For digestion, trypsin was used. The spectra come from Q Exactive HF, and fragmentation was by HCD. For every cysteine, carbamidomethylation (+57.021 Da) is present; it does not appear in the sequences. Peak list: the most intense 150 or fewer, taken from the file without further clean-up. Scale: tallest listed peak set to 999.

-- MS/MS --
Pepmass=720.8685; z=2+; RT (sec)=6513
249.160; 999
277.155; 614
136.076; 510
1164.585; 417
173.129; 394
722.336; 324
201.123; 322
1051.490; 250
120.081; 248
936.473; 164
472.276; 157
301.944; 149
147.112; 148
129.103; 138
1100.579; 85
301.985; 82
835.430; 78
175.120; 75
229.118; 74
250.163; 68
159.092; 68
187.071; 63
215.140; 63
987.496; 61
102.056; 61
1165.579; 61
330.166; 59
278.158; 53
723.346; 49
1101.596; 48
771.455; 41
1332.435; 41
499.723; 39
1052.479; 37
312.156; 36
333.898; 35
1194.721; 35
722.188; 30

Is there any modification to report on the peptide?
Yes, the peptide is modified: oxidation on M9.

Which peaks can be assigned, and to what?
147.112 [y1+], 835.430 [y7+], 936.473 [y8+], 1051.490 [y9+], 1164.585 [y10+], 277.155 [b2+], 1052.479 [b9+], 129.103 [y1-H2O+], 472.276 [y4-CH4SO+], 987.496 [y9-CH4SO+], 1100.579 [y10-CH4SO+], 249.160 [a2+], 187.071 [GE internal], 201.123 [ID-CO internal], 215.140 [TI internal], 229.118 [ID internal], 312.156 [IDT-H2O internal], 330.166 [IDT internal], 102.056 [immonium E], 136.076 [immonium Y], 250.163 [a2+ isotope], 278.158 [b2+ isotope], 1165.579 [y10+ isotope]

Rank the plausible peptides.
YIIDTIGEM(ox)LEK, 0.99

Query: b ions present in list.
b2 and b9.

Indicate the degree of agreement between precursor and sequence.
Referenced to the computed m/z of 720.8682, the error is +0.5 ppm.

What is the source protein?
Transportin MOS14 (MOS14, Q8GUL2), residues 692 to 703 (shared; other genes: 2).